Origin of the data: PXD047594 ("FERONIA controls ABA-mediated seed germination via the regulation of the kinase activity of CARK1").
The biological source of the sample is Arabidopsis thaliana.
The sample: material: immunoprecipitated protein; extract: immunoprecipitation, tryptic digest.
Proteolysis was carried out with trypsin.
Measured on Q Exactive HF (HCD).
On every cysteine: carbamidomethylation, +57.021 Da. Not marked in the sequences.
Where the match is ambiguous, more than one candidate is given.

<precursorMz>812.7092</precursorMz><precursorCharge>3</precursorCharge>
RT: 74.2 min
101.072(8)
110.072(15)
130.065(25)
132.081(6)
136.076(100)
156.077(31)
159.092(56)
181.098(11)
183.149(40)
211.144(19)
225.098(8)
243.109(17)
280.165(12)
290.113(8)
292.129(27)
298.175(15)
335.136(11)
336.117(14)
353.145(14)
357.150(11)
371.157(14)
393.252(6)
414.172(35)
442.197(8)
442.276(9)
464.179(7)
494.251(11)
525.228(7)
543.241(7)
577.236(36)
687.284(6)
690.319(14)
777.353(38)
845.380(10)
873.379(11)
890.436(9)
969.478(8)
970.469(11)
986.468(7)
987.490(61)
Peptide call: GDYQPASDATSGWLPLSLYGNSH
How sure: confident
Mods: none | Theoretical neutral mass: 2435.1030 Da | Explained intensity: 83% | Bonds covered: 11 of 22 | Precursor neutral mass: 2435.106 Da | Cleavage: one end was not made by the enzyme | Residues the ladder does not order: G1-Y3, P5-L14
Labelled peaks: 156.077 y1, 243.109 y2, 357.150 y3, 414.172 y4, 577.236 y5, 690.319 y6, 777.353 y7, 890.436 y8, 987.490 y9, 494.251 y9(2+), 336.117 b3, 464.179 b4, 225.098 y2-H2O, 969.478 y9-H2O, 970.469 y9-NH3, 183.149 LP-CO internal, 211.144 LP internal, 280.165 PLS-H2O internal, 292.129 YQ internal, 298.175 PLS internal, 335.136 YGN internal, 371.157 PASD internal, 543.241 PASDAT internal, 101.072 immonium Q, 110.072 immonium H, 136.076 immonium Y, 159.092 immonium W